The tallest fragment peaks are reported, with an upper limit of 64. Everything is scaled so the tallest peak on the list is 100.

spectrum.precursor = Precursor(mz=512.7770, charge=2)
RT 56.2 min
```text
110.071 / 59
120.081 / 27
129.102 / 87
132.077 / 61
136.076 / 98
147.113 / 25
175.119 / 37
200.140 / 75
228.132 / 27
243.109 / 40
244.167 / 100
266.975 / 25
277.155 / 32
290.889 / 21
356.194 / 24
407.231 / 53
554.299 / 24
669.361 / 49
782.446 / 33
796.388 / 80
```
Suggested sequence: NQIYVYPK
Match confidence: 99%
Lower-ranked matches: n/a
Theoretical neutral mass: 1023.5389 Da
Share of listed intensity explained: 55%
Bond coverage: 5 of 7
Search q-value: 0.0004
Observed mass: 1023.539 Da
Stretches of unproven order: N1-Q2, Y4-V5
Fragment matches:
y2+: 244.167
immonium Y: 136.076
y1-H2O+: 129.102
y3+: 407.231
y5+: 669.361
b2+: 243.109
y6+: 782.446
int(IY): 277.155
y1+: 147.113
b3+: 356.194

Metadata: Origin (species): Mus musculus. Enzymatic digestion was performed using trypsin. Fragment spectra were generated by HCD and measured on Orbitrap Exploris 480.